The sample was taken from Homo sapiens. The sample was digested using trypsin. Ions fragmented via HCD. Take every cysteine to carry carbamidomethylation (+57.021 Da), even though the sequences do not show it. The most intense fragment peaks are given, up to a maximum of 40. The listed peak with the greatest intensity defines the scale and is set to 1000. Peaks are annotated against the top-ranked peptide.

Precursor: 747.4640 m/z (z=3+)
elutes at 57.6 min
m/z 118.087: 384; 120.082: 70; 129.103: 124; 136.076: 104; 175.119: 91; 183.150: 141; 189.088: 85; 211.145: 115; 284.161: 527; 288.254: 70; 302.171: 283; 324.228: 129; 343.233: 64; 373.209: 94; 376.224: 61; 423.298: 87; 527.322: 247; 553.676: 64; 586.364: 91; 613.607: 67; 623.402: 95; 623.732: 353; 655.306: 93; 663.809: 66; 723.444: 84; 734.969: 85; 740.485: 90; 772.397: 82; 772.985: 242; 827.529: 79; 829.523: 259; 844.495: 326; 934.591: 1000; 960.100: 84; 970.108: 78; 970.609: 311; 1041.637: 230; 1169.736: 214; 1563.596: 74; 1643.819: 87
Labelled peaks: 175.119 y1, 740.485 y6, 1041.637 y9, 1169.736 y10, 723.444 y12(2+), 772.985 y13(2+), 829.523 y14(2+), 934.591 y16(2+), 970.108 y17(2+), 189.088 b2, 302.171 b3, 373.209 b4, 284.161 b3-H2O, 183.150 internal PI-CO, 211.145 internal PI, 324.228 internal PII, 343.233 internal KIT, 376.224 internal IVY, 423.298 internal PIIV, 586.364 internal PIIVY, 136.076 Imm-Y
First choice: TSLAPIIVYIKITSPKVLQR [almost certain]
Molecular formula: C105H182N26O27
Calculated mass: 2239.3668 Da
Intensity explained: 60%
Backbone bonds with an ion: 10 of 19
Protein: Voltage-dependent L-type calcium channel subunit beta-1 (CACNB1, Q02641)
Location: 335-354
Taxon: Homo sapiens
Order not shown by the fragments: T1-S2, P5-I6, Y9-I10, I12-S14, P15-Q19